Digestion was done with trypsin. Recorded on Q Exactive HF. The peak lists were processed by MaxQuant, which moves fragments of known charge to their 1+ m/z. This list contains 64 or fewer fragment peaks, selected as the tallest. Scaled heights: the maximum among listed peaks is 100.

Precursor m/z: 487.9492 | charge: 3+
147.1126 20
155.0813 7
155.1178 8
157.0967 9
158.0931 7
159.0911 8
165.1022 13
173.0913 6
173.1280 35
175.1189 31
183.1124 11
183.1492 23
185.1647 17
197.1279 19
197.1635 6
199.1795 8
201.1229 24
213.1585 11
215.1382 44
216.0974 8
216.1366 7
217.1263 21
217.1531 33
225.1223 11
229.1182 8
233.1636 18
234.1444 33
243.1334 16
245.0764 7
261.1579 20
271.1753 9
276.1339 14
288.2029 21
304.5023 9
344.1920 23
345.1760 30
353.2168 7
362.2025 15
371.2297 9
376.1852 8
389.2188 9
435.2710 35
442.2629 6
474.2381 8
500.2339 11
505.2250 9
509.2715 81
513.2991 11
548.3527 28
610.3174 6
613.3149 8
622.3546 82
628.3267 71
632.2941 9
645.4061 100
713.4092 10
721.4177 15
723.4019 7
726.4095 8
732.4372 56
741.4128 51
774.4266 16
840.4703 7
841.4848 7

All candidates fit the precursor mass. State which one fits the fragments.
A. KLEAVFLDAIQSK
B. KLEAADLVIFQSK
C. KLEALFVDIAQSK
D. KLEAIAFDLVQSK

B, sequence KLEAADLVIFQSK.

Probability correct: 99%
Fragment assignments:
147.1126: y1
234.1444: y2
362.2025: y3
509.2715: y4
622.3546: y5
721.4177: y6
371.2297: b3
442.2629: b4
513.2991: b5
628.3267: b6
741.4128: b7
840.4703: b8
216.1366: y2-H2O
344.1920: y3-H2O
345.1760: y3-NH3
173.0913: y3-NH3++
353.2168: b3-H2O
610.3174: b6-H2O
723.4019: b7-H2O
389.2188: internal IFQ